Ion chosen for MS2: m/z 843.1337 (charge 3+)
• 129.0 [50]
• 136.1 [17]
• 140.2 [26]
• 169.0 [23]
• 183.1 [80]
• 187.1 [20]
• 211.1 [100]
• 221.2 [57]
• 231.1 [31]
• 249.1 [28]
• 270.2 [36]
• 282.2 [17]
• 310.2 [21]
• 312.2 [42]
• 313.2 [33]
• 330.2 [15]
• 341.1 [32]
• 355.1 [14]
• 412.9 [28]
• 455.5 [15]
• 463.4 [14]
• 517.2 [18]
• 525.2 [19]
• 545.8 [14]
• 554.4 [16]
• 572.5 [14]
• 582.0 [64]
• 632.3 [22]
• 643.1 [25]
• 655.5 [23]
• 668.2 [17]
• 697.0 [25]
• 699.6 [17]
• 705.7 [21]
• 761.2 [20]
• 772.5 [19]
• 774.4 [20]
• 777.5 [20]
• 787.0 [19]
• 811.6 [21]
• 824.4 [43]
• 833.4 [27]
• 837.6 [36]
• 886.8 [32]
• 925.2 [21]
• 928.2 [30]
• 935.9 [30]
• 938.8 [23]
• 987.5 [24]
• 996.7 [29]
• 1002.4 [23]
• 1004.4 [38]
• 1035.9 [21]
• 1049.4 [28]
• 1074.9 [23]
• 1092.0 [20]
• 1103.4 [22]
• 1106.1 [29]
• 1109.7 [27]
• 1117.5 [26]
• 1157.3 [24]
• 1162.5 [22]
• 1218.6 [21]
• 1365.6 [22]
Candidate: KTPARTIPLALFTINEEDELQK, probability 90%
Elemental formula: C113H187N29O36 | Precursor error: +3.9 ppm | Matched intensity: 25% | Species: Mus musculus | Order not fixed by the main ion series: K1-R5, T6-A10, N15-E16, E19-K22
Fragment ions:
129.0	y1-H2O
517.2	y4
525.2	b10 2+
554.4	b5
582.0	b11 2+
632.3	y5
655.5	b12 2+ or b6
697.0	b13-H2O 2+
761.2	y6
987.5	y17 2+
1004.4	y8
1049.4	b10
1117.5	y9
1162.5	b11
1218.6	y10
1365.6	y11

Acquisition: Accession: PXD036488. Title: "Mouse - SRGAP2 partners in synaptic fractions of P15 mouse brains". The sample material stems from Mus musculus. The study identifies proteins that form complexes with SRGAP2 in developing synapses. Recorded for this sample: strain: Swiss; material: brain synaptic membrane fraction; time: postnatal day 15; extract: co-immunoprecipitation, on-bead tryptic digest. The proteins were cleaved with trypsin. Fragment spectra were generated by HCD and measured on Orbitrap Fusion. Expect fragment mass errors of up to 0.5 m/z.